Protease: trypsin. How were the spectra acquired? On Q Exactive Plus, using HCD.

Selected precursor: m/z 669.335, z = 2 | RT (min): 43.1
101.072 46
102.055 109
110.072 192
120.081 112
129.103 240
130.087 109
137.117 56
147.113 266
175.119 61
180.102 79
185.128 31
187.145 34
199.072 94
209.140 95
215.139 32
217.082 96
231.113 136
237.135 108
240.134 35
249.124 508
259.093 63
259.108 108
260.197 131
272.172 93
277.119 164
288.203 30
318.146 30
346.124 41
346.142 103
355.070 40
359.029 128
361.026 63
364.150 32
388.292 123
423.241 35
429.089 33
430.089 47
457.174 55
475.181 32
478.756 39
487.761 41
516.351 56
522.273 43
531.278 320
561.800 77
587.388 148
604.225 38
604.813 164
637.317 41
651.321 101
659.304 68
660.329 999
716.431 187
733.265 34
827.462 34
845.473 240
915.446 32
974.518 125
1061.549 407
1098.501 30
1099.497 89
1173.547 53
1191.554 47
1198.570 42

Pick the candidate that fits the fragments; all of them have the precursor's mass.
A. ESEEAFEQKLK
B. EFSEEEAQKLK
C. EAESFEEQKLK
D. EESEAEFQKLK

Answer: B
Series b and y, matched ions: 8 for A, 16 for B, 6 for C and 8 for D.

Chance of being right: 99%
Labelled peaks:
147.11 y_1
260.20 y_2
388.29 y_3
516.35 y_4
587.39 y_5
716.43 y_6
845.47 y_7
423.24 y_7++
974.52 y_8
487.76 y_8++
1061.55 y_9
531.28 y_9++
604.81 y_10++
277.12 b_2
364.15 b_3
1191.55 b_10
129.10 y_1-H2O
130.09 y_1-NH3
827.46 y_7-H2O
478.76 y_8-H2O++
522.27 y_9-H2O++
259.11 b_2-H2O
346.14 b_3-H2O
475.18 b_4-H2O
604.23 b_5-H2O
733.27 b_6-H2O
1173.55 b_10-H2O
102.06 a_1
249.12 a_2
660.33 precursor-H2O++
199.07 internal SE-H2O
217.08 internal SE
259.09 internal EE
346.12 internal SEE
101.07 Q immonium
120.08 F immonium